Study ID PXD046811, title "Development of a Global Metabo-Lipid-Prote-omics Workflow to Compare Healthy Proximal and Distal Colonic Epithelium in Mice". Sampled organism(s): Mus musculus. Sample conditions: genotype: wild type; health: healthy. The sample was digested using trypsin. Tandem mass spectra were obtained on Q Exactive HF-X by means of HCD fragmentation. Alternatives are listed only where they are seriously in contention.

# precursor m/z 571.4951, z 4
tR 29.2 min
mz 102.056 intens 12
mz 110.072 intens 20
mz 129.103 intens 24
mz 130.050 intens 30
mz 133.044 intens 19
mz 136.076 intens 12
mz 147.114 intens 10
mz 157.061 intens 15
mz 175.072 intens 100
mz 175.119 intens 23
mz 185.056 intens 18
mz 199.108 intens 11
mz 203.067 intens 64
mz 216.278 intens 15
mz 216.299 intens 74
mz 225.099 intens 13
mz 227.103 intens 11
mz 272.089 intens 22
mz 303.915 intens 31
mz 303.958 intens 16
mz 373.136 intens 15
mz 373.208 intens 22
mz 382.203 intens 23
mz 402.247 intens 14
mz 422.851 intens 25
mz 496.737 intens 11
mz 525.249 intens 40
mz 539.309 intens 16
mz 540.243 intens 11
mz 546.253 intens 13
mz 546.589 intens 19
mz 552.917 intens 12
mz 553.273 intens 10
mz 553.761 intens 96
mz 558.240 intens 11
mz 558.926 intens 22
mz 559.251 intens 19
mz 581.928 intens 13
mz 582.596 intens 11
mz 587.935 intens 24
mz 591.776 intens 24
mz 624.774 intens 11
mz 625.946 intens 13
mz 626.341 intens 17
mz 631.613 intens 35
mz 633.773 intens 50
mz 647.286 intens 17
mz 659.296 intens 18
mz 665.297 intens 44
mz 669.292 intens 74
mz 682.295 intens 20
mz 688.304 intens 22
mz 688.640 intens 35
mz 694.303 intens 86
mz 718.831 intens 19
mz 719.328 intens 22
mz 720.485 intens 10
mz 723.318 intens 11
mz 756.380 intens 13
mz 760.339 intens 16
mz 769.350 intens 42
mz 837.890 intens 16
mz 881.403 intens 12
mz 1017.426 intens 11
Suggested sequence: DSSTMSHTVAC[Carbamidomethyl]GGGGDHSHQVR
Confidence: confident
Calculated monoisotopic mass: 2281.9553 Da; Intensity explained: 64%; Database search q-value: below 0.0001; Source protein: Protein kinase C iota type (Prkci, Q62074); Protein positions: 6-27; Organism: Mus musculus; Observed mass: 2281.951 Da
Identified fragments: 110.07: H immonium; 133.04: C(cam) immonium; 175.07: a2; 175.12: y1; 185.06: b2-H2O; 203.07: b2; 225.10: SH internal; 272.09: b3-H2O; 373.14: b4-H2O; 382.20: y6²⁺; 402.25: y3; 422.85: y12³⁺; 496.74: y9²⁺; 525.25: y10²⁺; 539.31: y4; 553.76: y11²⁺; 558.93: y16³⁺; 587.94: y17³⁺; 624.77: y12-H2O²⁺; 626.34: y5; 631.61: y18³⁺; 633.77: y12²⁺; 665.30: y19³⁺; 669.29: y13²⁺; 694.30: y20³⁺; 718.83: y14²⁺; 719.33: y14²⁺ M+1; 723.32: y21³⁺; 760.34: y15-H2O²⁺; 769.35: y15²⁺; 837.89: y16²⁺; 881.40: y17²⁺; 1017.43: b10